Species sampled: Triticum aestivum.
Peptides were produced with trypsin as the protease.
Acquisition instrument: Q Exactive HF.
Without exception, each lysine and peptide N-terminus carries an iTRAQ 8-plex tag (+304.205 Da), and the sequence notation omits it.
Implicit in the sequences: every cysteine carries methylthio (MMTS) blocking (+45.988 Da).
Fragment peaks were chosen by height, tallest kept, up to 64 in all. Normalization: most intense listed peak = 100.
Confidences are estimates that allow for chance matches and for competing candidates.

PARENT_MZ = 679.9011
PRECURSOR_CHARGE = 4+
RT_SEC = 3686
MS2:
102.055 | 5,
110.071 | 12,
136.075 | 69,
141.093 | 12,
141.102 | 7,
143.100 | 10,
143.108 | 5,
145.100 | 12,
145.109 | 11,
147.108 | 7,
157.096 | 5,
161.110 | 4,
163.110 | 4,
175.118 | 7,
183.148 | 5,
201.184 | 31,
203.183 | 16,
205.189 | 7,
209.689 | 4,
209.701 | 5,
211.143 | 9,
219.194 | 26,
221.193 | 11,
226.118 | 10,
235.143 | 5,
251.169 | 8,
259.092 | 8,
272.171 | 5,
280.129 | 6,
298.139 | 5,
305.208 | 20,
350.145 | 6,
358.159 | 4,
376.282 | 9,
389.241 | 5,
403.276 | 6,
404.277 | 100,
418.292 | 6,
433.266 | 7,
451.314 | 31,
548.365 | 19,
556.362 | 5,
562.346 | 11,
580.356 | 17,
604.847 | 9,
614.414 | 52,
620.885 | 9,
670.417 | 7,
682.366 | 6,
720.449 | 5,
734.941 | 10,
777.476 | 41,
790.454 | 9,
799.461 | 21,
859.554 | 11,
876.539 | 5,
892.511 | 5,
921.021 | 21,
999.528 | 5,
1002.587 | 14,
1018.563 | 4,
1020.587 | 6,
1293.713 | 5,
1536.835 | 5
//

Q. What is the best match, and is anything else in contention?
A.
* VPLYVGSVEEVEKVEK - 0.99

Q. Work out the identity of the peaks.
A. immonium E at 102.055; immonium Y at 136.075; VG internal at 157.096; PL-CO internal at 183.148; PL internal at 211.143; EE internal at 259.092; tag ion at 305.208; VEE internal at 358.159; a_1 at 376.282; b_1 at 404.277; y_1 at 451.314; y_4²⁺ at 556.362; y_2-H2O at 562.346; y_2 at 580.356; b_3 at 614.414; y_5²⁺ at 620.885; y_6²⁺ at 670.417; y_7²⁺ at 734.941; b_4 at 777.476; y_8-H2O²⁺ at 790.454; y_8²⁺ at 799.461; b_5 at 876.539; y_10²⁺ at 892.511; y_11²⁺ at 921.021; b_7-H2O at 1002.587; b_7 at 1020.587